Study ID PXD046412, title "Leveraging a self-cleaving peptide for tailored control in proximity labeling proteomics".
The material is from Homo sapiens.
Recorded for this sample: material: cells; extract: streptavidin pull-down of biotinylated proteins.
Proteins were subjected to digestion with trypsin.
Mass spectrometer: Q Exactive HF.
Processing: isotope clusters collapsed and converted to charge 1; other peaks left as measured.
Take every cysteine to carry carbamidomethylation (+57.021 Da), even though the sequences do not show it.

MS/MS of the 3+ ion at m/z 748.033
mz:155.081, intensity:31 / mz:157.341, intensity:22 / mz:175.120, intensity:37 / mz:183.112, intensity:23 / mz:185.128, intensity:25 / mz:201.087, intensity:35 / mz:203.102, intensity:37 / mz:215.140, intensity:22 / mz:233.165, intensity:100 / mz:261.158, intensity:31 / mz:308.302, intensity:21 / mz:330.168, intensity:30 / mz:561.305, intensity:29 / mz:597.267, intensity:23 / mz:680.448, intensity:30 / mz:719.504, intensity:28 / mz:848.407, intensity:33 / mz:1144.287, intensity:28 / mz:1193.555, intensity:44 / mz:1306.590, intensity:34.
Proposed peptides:
#1 FLTDLFAQLTDEATDEEKR | good, 90%
Monoisotopic mass: 2241.0801 Da | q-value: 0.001 | Protein: Serine/threonine-protein phosphatase 4 regulatory subunit 3A (PPP4R3A, Q6IN85) | Measured neutral mass: 2241.077 Da
Annotated peaks:
- 175.12: y1
- 201.09: internal-EA
- 215.14: internal-LT
- 233.17: a2
- 261.16: b2
- 561.31: y4
- 597.27: y10²⁺
- 848.41: y7
- 1306.59: y11